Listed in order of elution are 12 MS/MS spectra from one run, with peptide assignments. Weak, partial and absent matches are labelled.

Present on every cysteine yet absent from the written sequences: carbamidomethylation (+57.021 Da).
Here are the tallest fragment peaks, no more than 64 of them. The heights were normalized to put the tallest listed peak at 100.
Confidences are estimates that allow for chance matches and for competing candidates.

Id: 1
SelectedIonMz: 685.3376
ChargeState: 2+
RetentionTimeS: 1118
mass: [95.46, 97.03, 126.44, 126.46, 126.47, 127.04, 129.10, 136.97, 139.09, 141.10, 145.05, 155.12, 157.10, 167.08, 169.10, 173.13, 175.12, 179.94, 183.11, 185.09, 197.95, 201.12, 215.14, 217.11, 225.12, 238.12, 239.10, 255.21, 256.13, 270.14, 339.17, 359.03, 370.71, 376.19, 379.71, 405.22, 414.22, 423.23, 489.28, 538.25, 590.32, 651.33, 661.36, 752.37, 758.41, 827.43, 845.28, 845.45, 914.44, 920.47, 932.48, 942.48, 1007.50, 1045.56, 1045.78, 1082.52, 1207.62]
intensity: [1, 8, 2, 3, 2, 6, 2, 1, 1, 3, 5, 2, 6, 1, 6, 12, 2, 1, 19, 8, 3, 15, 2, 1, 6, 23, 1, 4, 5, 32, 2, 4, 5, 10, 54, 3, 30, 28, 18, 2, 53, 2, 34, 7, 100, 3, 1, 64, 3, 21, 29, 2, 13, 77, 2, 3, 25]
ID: none found
Measured neutral mass: 1368.661 Da

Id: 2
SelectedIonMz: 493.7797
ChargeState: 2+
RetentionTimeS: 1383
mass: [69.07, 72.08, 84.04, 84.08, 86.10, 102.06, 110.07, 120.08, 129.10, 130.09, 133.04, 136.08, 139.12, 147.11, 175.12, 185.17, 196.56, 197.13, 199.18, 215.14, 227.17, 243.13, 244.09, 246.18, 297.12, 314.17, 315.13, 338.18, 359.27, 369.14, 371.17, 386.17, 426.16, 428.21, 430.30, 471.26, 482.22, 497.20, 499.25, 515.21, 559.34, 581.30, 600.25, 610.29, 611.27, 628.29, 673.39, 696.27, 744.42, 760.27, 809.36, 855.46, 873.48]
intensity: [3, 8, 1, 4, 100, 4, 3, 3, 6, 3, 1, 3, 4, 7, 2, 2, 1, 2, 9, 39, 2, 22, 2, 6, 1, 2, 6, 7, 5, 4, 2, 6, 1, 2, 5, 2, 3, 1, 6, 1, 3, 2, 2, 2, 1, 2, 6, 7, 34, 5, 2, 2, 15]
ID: unidentified
Measured neutral mass: 985.545 Da

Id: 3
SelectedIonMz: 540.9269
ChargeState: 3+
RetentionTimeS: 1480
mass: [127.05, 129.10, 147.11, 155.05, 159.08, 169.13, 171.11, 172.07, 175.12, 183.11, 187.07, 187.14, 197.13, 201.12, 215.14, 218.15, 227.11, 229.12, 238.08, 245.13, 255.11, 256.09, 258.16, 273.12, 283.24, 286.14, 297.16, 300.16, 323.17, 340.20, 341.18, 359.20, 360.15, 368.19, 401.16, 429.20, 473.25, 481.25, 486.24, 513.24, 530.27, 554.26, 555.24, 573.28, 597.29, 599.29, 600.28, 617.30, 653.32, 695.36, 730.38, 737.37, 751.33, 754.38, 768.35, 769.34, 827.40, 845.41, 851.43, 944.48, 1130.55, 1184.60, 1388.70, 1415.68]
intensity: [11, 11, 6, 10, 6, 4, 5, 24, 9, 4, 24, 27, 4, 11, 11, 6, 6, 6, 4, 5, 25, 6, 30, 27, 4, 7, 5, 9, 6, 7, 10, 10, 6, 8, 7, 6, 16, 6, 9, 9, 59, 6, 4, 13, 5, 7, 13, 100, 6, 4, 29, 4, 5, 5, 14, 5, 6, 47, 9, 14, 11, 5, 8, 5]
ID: no peptide assigned
Measured neutral mass: 1619.759 Da

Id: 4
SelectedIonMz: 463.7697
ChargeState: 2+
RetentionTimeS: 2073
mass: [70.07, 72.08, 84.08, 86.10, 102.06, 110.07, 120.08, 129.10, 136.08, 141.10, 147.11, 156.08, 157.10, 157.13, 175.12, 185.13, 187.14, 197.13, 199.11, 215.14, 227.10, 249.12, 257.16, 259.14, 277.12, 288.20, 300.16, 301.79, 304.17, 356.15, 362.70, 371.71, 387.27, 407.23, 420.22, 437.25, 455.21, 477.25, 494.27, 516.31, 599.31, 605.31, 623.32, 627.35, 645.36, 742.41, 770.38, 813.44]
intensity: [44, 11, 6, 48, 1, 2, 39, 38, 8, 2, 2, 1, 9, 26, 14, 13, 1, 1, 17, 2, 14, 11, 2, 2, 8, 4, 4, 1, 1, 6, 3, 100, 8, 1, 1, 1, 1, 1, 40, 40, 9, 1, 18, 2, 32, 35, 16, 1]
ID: none found
Measured neutral mass: 925.525 Da
Several fragments fit a peptide of similar m/z: GVFEGYVR (2+, m/z 463.74): 157.10 -> b2; 175.12 -> y1; 304.17 -> b3; 437.25 -> y3; 494.27 -> y4; 623.32 -> y5; 770.38 -> y6

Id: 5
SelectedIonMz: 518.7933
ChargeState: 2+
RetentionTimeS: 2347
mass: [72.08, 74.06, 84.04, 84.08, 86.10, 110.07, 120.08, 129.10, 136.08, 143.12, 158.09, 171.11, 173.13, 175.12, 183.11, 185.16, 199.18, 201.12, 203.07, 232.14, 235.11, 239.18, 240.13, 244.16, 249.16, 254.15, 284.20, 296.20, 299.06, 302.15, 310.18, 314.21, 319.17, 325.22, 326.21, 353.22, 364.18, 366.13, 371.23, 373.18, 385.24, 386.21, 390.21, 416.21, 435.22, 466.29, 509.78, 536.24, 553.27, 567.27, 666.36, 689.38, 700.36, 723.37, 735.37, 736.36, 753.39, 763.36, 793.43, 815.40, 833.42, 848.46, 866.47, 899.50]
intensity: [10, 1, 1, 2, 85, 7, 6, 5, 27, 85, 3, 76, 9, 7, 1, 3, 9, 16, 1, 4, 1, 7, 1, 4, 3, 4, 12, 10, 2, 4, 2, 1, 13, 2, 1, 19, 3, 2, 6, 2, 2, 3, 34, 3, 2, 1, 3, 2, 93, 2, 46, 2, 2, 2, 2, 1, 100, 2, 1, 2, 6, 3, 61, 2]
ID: unknown
Measured neutral mass: 1035.572 Da

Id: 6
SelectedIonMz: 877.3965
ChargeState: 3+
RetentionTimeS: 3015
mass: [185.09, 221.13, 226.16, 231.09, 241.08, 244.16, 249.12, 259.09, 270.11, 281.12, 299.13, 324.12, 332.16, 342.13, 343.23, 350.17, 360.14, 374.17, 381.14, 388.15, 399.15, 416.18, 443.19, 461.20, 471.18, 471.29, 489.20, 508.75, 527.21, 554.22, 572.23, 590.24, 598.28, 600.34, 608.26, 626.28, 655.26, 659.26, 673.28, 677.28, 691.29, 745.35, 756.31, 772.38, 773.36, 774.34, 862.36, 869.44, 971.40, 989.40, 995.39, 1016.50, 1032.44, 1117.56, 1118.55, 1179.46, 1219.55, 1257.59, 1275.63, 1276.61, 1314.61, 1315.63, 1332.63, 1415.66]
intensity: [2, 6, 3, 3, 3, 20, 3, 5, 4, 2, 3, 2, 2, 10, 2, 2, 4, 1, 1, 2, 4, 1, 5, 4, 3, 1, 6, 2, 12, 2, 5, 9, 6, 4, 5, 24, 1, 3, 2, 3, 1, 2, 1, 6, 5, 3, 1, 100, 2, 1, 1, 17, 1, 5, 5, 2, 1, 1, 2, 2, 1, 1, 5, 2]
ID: not identified
Measured neutral mass: 2629.168 Da

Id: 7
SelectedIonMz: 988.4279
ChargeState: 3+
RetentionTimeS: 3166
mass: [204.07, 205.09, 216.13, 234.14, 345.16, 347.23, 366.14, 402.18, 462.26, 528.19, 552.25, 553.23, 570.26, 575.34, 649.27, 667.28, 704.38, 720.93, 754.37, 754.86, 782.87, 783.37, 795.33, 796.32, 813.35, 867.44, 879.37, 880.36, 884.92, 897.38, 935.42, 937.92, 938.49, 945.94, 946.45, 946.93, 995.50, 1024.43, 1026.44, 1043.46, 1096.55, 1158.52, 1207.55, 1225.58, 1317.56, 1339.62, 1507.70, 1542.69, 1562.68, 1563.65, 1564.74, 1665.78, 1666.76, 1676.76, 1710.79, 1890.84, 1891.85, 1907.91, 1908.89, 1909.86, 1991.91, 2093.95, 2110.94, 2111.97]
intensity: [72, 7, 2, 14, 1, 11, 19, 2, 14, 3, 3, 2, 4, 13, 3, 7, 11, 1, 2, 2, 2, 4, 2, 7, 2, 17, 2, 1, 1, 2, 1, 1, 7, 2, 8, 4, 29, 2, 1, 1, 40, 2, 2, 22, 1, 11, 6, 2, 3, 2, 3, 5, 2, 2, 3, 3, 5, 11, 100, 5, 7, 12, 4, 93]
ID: no reliable match
Measured neutral mass: 2962.262 Da

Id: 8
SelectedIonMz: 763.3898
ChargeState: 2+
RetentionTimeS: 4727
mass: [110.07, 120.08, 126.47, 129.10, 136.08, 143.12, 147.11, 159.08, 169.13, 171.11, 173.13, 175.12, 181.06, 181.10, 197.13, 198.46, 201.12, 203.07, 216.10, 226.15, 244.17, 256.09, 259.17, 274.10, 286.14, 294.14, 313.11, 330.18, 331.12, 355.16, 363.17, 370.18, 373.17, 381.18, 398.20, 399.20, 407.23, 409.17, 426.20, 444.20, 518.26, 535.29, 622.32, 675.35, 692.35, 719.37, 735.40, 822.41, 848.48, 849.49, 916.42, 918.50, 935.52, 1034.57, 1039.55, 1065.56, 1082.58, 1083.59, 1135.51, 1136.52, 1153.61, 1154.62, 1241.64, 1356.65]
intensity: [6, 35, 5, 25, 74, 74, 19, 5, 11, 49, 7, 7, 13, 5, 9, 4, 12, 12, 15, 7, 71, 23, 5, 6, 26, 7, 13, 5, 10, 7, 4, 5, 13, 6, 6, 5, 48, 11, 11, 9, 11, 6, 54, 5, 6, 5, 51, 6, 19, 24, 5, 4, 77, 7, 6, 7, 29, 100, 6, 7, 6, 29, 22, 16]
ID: unassigned
Measured neutral mass: 1524.765 Da
Several fragments fit a peptide of similar m/z: GLDSAFSLLSQYPK (2+, m/z 763.40): 147.11 -> y1; 171.11 -> b2; 244.17 -> y2; 286.14 -> b3; 373.17 -> b4; 407.23 -> y3; 622.32 -> y5; 735.40 -> y6; 935.52 -> y8; 1082.58 -> y9

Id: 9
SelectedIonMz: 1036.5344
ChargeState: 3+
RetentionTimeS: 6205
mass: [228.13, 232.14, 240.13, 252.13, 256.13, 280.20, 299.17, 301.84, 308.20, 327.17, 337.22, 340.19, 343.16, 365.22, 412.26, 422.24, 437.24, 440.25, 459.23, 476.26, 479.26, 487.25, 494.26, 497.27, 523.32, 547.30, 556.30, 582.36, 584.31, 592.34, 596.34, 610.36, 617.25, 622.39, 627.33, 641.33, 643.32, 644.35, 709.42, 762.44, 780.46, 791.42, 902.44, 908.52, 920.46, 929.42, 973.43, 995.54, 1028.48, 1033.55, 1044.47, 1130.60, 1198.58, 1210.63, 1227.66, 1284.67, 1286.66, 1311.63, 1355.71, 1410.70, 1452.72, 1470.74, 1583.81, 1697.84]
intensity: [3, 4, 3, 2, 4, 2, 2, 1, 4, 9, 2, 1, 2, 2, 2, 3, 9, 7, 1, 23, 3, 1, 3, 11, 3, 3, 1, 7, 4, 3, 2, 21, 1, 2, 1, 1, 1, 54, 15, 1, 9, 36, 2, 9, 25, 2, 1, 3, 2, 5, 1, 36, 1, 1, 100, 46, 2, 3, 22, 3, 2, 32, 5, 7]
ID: unidentified
Measured neutral mass: 3106.581 Da

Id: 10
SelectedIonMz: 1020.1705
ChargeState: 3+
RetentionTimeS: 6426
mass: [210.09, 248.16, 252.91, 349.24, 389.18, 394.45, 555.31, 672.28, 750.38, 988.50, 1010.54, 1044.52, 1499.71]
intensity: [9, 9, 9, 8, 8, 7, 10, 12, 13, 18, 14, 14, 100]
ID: unassigned
Measured neutral mass: 3057.490 Da

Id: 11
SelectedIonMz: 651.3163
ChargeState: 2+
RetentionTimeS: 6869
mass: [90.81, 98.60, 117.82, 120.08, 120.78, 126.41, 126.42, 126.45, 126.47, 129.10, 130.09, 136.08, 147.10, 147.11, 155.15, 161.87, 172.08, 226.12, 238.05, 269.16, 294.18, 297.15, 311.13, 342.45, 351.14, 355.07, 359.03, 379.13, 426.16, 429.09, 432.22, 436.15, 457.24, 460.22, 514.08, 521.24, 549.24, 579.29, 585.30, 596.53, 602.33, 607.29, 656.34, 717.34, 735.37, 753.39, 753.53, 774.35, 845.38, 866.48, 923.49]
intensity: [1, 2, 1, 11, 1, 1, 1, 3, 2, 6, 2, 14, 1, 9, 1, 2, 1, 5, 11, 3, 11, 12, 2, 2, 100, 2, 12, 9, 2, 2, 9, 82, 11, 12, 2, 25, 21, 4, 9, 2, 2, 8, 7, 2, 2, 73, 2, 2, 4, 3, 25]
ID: unassigned
Measured neutral mass: 1300.618 Da

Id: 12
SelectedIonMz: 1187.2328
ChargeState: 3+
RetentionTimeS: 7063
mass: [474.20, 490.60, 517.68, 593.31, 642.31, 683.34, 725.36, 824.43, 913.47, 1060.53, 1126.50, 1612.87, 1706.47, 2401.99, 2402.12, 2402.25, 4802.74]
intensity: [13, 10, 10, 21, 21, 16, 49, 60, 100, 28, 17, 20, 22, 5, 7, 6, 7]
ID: no confident match
Measured neutral mass: 3558.677 Da

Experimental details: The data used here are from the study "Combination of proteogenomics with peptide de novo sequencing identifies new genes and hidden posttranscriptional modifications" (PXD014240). The analysed material came from Sordaria macrospora. Sample details: strain: R19027 (wild type); genotype: wild type; genome: PRJNA391581; material: mycelium; time: 7 days; medium: BMM liquid medium; method: trypsin digestion, pH 8. Proteolytic enzyme: trypsin.